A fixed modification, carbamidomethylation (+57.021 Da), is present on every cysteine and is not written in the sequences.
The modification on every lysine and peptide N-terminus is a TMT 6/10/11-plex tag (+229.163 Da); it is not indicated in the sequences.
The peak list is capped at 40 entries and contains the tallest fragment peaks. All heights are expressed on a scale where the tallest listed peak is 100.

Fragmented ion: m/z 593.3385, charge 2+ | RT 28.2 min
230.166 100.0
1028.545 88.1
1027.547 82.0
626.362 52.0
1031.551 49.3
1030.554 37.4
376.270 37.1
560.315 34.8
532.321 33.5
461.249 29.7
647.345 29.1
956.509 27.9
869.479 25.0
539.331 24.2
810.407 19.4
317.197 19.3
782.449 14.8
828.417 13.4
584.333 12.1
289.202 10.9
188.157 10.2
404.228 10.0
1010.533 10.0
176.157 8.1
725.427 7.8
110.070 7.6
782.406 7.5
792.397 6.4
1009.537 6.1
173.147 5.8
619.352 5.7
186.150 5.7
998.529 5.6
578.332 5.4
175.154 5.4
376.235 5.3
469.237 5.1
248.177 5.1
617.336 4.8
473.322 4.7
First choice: SSGVSYK
Est. probability: 99%
Modified residues: only the fixed ones; Chemical formula: C47[13C]8H90N10[15N]2O16; Calculated mass: 1184.6807 Da; Error: -15.4 ppm; Backbone bonds with an ion: 6 of 6; Source protein: Cation-independent mannose-6-phosphate receptor (Igf2r, Q07113); Location: 2336-2342; Species: Mus musculus
Annotation:
230.166 100.0 [whole tag]
1028.545 88.1 [unassigned]
1027.547 82.0 [unassigned]
626.362 52.0 [y3]
1031.551 49.3 [unassigned]
1030.554 37.4 [unassigned]
376.270 37.1 [y1]
560.315 34.8 [b4]
532.321 33.5 [a4]
461.249 29.7 [b3]
647.345 29.1 [b5]
956.509 27.9 [unassigned]
869.479 25.0 [y6]
539.331 24.2 [y2]
810.407 19.4 [b6]
317.197 19.3 [b1]
782.449 14.8 [y5]
828.417 13.4 [unassigned]
584.333 12.1 [precursor-H2O++]
289.202 10.9 [a1]
188.157 10.2 [unassigned]
404.228 10.0 [b2]
1010.533 10.0 [unassigned]
176.157 8.1 [unassigned]
725.427 7.8 [y4]
110.070 7.6 [unassigned]
782.406 7.5 [unassigned]
792.397 6.4 [b6-H2O]
1009.537 6.1 [unassigned]
173.147 5.8 [unassigned]
619.352 5.7 [a5]
186.150 5.7 [unassigned]
998.529 5.6 [unassigned]
578.332 5.4 [unassigned]
175.154 5.4 [unassigned]
376.235 5.3 [a2]
469.237 5.1 [unassigned]
248.177 5.1 [unassigned]
617.336 4.8 [unassigned]
473.322 4.7 [unassigned]

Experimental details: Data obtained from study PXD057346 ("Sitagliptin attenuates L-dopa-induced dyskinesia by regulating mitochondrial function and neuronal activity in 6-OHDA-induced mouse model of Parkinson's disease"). Species sampled: Mus musculus. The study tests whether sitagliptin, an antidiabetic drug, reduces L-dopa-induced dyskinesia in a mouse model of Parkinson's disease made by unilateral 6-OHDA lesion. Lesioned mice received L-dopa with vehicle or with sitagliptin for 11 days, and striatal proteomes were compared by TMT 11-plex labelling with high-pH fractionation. The sample: run type: fraction series; material: striatum; mixed conditions: vehicle + L-dopa and sitagliptin + L-dopa; fraction: fraction 01. The sample was digested using trypsin. Data were collected with HCD fragmentation on Orbitrap Exploris 240.